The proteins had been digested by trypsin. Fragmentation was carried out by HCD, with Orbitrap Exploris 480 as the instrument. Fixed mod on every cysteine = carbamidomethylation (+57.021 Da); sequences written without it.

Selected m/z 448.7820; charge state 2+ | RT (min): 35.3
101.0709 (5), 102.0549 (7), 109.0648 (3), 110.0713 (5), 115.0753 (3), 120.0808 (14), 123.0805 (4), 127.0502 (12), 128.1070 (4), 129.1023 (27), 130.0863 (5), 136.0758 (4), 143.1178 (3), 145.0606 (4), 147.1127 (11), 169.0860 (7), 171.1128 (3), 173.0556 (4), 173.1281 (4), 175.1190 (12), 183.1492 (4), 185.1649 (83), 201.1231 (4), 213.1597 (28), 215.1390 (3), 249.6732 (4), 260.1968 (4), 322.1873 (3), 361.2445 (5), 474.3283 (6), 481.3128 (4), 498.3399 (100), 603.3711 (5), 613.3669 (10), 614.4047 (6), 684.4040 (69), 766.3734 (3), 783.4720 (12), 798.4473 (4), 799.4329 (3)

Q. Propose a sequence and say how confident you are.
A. LVADPLIR
ID confidence: almost certain, 99%
Competing matches: nothing close

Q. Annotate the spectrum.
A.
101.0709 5 ?
102.0549 7 ?
109.0648 3 ?
110.0713 5 ?
115.0753 3 ?
120.0808 14 ?
123.0805 4 ?
127.0502 12 ?
128.1070 4 ?
129.1023 27 ?
130.0863 5 ?
136.0758 4 ?
143.1178 3 int. VA-CO
145.0606 4 ?
147.1127 11 ?
169.0860 7 ?
171.1128 3 int. VA
173.0556 4 ?
173.1281 4 ?
175.1190 12 y1+
183.1492 4 ?
185.1649 83 a2+
201.1231 4 ?
213.1597 28 b2+
215.1390 3 ?
249.6732 4 y4++
260.1968 4 ?
322.1873 3 ?
361.2445 5 ?
474.3283 6 ?
481.3128 4 y4-NH3+
498.3399 100 y4+
603.3711 5 ?
613.3669 10 y5+
614.4047 6 ?
684.4040 69 y6+
766.3734 3 ?
783.4720 12 y7+
798.4473 4 ?
799.4329 3 ?

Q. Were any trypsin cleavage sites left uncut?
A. It has none.

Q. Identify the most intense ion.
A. Peak m/z 498.3399 -> y4+: the last 4 residues (PLIR), charge 1+.

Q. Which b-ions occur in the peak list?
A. b2.